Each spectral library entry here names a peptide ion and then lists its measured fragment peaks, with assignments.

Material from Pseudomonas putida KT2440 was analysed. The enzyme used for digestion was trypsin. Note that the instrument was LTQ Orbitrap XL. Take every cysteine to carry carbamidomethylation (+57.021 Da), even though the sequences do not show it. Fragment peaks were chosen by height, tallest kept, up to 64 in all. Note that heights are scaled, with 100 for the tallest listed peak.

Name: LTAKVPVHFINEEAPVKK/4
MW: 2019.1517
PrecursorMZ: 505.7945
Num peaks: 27
147.112 16 y1
169.133 29
175.117 9
187.143 21 a2
197.128 20 b2-H2O
200.139 15 int. AK
215.138 5 b2
217.136 5
228.169 4 int. KV
236.168 49 y4++
245.132 4
246.181 15
271.686 4 y5++
275.206 37 y2
325.223 4 int. KVP
374.276 4 y3
423.764 18 b8++
471.328 100 y4
495.731 5
497.297 16 b9++
513.341 15 b5
542.366 28 y5
610.859 31 b11++
635.333 17
675.379 57 b12++
739.897 9 b13++
754.417 4 y13++
Reliability: 99%

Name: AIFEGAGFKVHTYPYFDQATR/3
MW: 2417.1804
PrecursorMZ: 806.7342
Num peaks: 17
185.129 32 b2
249.122 15 int. FE-CO
277.119 23 int. FE
332.197 5 b3
475.262 23 y4
499.242 18 y8++
737.356 10 y6
908.504 4
915.449 5 y15++
979.478 49 y17++
997.472 100 y8
1035.005 4 y18-H2O++
1044.001 33 y18++
1117.538 66 y19++
1160.543 18 y9
1261.581 15 y10
1398.646 24 y11
Reliability: 99%